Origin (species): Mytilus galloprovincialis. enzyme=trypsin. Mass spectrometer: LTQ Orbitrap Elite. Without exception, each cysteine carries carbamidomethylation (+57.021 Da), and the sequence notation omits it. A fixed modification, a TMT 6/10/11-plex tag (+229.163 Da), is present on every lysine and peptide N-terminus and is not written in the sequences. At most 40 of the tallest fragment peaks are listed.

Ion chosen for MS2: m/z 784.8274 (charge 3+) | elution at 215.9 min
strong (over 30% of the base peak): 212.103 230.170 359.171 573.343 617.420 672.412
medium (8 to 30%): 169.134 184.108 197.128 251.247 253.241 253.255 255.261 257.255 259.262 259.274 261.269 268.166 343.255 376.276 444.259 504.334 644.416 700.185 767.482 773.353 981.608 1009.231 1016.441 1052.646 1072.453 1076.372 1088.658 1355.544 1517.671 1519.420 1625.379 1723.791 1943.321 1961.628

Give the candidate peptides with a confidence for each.
ITEVLPVALVPNFILQK - 99%

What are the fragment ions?
y1 376.276; y2 504.334; y3 617.420; y7 1088.658; b1 343.255; b3 573.343; b4 672.412; b7 981.608; b8 1052.646; b5-H2O 767.482; a4 644.416; int. PV-CO 169.134; int. PN-CO 184.108; int. PV 197.128; int. PN 212.103; int. PVA 268.166; int. PNF 359.171; intact tag 230.170

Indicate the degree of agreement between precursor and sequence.
Calculated m/z: 784.8272; error: +0.2 ppm.

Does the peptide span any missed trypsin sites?
No missed sites.

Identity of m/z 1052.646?
The peak at m/z 1052.646 is b8: the first 8 residues (ITEVLPVA), charge 1+.